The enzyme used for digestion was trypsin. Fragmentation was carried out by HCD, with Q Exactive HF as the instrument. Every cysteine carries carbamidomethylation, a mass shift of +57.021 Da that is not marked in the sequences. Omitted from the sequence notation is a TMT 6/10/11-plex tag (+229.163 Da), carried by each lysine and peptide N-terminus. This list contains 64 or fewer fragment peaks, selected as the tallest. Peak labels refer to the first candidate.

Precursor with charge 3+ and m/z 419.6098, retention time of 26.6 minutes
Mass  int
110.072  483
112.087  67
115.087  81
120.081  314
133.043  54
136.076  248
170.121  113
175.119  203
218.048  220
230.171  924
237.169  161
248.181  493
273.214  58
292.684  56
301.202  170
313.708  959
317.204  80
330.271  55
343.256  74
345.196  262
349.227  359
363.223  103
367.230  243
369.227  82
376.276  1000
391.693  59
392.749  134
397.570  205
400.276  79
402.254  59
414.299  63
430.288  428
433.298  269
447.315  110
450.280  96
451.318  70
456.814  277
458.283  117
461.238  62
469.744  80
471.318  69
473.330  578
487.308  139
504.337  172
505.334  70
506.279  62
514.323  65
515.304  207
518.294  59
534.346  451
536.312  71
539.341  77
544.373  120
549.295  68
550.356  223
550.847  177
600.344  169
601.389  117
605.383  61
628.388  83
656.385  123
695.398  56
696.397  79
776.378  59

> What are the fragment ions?
376.276 y1; 473.330 y2; 237.169 y2++; 400.276 y5++; 456.814 y6++; 345.196 b1; 458.283 b2; 515.304 b3; 628.388 b4; 392.749 b5++; 317.204 a1; 430.288 a2; 487.308 a3; 112.087 imm. R-NH3; 230.171 whole tag

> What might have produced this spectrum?
DLGLRPK
ID confidence: almost certain, 99%

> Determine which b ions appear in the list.
b1, b2, b3, b4 and b5.

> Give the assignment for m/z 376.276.
The signal at m/z 376.276 corresponds to y1, namely the last residue (K), charge 1+.

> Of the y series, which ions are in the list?
y1, y2, y5 and y6.